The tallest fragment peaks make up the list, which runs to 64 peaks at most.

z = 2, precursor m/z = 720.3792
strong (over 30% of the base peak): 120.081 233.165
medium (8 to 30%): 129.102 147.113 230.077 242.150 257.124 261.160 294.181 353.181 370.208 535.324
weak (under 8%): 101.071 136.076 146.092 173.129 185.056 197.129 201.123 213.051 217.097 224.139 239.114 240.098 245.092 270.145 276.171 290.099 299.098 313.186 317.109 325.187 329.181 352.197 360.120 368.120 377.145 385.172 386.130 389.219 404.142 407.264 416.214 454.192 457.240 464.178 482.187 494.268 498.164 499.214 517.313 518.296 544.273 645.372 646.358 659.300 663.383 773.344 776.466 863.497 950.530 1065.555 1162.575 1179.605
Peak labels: 147.11 y1 | 294.18 y2 | 407.26 y3 | 535.32 y4 | 663.38 y5 | 776.47 y6 | 863.50 y7 | 950.53 y8 | 1065.56 y9 | 1179.61 y10 | 261.16 b2 | 129.10 y1-H2O | 276.17 y2-H2O | 517.31 y4-H2O | 518.30 y4-NH3 | 646.36 y5-NH3 | 1162.58 y10-NH3 | 233.17 a2 | 173.13 internal SI-CO | 201.12 internal SI | 230.08 internal ND | 242.15 internal IQ | 257.12 internal QQ | 290.10 internal DSS | 299.10 internal NDS-H2O | 317.11 internal NDS | 329.18 internal SIQ | 370.21 internal IQQ | 377.15 internal FND | 389.22 internal QIF | 404.14 internal NDSS | 416.21 internal SSIQ | 457.24 internal SIQQ | 464.18 internal FNDS | 101.07 Imm-Q | 120.08 Imm-F
Best match: LFNDSSIQQIFK [0.99]
Modified residues: none | Mass error: -1.2 ppm | Cleavages seen: 10 of 11 | From protein: Heat shock protein 104 (HSP104, P31539) | Protein's organism: Saccharomyces cerevisiae | Peptide ends: one end was not made by the enzyme | Stretches of unproven order: L1-F2

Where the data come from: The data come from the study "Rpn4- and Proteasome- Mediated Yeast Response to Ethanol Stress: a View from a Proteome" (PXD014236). Source species: Saccharomyces cerevisiae. Experimental condition: medium: YPD. For digestion, trypsin was used. Spectra were acquired on Q Exactive HF.